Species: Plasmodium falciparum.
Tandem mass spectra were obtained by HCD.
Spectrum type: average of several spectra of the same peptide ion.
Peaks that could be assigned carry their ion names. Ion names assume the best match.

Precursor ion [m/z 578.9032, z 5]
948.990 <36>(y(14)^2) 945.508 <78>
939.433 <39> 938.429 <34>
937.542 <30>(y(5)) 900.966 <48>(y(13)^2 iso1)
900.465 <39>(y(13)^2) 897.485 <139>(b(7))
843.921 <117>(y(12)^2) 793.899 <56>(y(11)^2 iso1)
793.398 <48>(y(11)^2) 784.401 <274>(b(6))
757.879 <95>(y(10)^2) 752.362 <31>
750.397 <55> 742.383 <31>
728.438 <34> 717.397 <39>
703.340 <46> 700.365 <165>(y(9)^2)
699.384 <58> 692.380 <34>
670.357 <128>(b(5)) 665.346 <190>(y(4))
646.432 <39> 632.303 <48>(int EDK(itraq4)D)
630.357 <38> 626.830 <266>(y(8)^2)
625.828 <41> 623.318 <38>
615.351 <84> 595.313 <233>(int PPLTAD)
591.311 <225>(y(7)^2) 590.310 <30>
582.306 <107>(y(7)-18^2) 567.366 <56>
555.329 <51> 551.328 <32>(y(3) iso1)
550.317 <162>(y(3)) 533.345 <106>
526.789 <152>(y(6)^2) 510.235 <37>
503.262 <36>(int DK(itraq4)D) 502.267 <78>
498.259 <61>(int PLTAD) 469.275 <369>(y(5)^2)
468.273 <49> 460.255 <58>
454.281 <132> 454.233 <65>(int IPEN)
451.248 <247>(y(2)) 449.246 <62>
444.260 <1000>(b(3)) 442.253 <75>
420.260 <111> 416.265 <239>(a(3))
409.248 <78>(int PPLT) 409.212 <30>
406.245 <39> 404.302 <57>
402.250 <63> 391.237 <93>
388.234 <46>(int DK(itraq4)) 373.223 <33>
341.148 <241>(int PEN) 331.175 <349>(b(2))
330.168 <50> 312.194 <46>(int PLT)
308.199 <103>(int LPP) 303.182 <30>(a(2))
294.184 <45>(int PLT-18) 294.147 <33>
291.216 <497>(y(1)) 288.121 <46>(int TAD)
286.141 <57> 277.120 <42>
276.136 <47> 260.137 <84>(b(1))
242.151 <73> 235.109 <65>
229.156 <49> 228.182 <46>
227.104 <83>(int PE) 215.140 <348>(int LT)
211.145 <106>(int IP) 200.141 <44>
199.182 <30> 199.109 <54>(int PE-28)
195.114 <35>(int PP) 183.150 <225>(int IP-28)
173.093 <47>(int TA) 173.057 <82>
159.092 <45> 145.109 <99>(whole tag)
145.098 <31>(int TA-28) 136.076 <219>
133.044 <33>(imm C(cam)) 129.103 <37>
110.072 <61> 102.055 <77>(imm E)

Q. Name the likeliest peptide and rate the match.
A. (itraq4)-DAIPENLPPLTADFAEDK(itraq4)DVC(cam)K(itraq4)
Estimated probability: 99%

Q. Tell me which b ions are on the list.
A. b1, b2, b3, b5, b6 and b7.

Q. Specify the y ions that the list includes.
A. y1, y2, y3, y4, y5, y6, y7, y8, y9, y10, y11, y12, y13 and y14.